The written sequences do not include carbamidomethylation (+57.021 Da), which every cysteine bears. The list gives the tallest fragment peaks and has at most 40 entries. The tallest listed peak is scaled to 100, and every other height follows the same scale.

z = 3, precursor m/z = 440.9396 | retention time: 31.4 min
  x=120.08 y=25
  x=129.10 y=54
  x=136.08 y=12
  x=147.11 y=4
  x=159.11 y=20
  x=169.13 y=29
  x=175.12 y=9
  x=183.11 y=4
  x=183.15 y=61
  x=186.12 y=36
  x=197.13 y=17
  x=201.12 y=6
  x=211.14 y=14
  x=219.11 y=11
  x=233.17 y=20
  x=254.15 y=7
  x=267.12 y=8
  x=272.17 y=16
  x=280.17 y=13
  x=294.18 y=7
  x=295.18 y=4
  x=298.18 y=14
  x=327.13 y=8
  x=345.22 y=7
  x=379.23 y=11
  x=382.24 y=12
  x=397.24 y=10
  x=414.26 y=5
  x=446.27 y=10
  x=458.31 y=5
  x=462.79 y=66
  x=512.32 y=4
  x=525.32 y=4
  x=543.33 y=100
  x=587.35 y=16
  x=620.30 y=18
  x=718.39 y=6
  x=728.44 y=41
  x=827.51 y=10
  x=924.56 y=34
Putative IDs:
* PISVPVGKPTLGR, 99%
Mods: none | Monoisotopic mass: 1319.7925 Da | Precursor error: +3.4 ppm | Intensity explained: 71% | Precursor neutral mass: 1319.797 Da | Stretches of unproven order: P1-I2, G7-K8, L11-G12
Annotation:
| m/z | ion |
|---|---|
| 169.13 | int. VP-CO |
| 175.12 | y1 |
| 183.11 | int. IS-H2O |
| 183.15 | a2 |
| 186.12 | int. GK |
| 197.13 | int. VP |
| 201.12 | int. IS |
| 211.14 | b2 |
| 254.15 | int. PVG |
| 272.17 | y5²⁺ |
| 280.17 | b3-H2O |
| 298.18 | b3 |
| 345.22 | y3 |
| 379.23 | b4-H2O |
| 382.24 | int. PVGK |
| 397.24 | b4 |
| 414.26 | y8²⁺ |
| 446.27 | y4 |
| 462.79 | y9²⁺ |
| 512.32 | y10²⁺ |
| 525.32 | y5-H2O |
| 543.33 | y5 |
| 728.44 | y7 |
| 827.51 | y8 |
| 924.56 | y9 |

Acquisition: Origin (species): Burkholderia sp. H5.7(2011). Conditions of this sample: strain: SRS-46; genome: SAMN08567954; material: cells; treatment: untreated (no uranium); dose: 0 µM uranium; time: 1 day; medium: 4 M medium with 0.04% yeast extract. The digest was prepared with trypsin. Spectra were acquired on Q Exactive.